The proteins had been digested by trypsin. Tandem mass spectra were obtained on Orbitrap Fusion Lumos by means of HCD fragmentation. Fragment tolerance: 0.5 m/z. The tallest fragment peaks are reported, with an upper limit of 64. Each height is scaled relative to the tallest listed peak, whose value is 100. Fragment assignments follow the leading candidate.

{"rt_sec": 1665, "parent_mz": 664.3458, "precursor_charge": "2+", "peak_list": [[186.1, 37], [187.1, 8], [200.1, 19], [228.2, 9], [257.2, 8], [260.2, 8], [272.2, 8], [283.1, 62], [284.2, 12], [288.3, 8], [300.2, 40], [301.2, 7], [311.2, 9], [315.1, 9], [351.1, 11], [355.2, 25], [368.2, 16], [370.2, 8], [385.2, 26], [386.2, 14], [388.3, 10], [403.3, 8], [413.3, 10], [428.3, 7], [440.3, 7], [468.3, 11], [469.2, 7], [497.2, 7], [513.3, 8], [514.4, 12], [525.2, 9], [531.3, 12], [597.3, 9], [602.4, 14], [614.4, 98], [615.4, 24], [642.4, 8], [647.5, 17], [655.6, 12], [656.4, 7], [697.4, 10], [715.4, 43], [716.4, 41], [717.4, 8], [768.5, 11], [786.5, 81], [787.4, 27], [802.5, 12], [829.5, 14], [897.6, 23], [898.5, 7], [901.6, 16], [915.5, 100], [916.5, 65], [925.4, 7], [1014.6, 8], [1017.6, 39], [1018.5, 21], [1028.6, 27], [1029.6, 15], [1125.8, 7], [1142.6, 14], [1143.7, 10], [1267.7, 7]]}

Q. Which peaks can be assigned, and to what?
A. 186.1 b2+; 260.2 y2+; 272.2 a3+; 283.1 b3-NH3+; 300.2 b3+; 370.2 y3-H2O+; 388.3 y3+; 413.3 b4+; 514.4 a5+; 525.2 b5-NH3+; 614.4 y5+; 615.4 y5+ isotope; 655.6 precursor-H2O++; 697.4 b7-NH3+ or y6-H2O+; 715.4 y6+; 768.5 y7-H2O+; 786.5 y7+; 787.4 y7+ isotope; 915.5 y8+; 916.5 y8+ isotope; 1028.6 y9+; 1029.6 y9+ isotope; 1142.6 y10+; 1143.7 y10+ isotope

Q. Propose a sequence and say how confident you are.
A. ANNLEATPEQLK
How sure: 99%
Next best: nothing close

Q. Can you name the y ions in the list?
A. y2, y3, y5, y6, y7, y8, y9 and y10.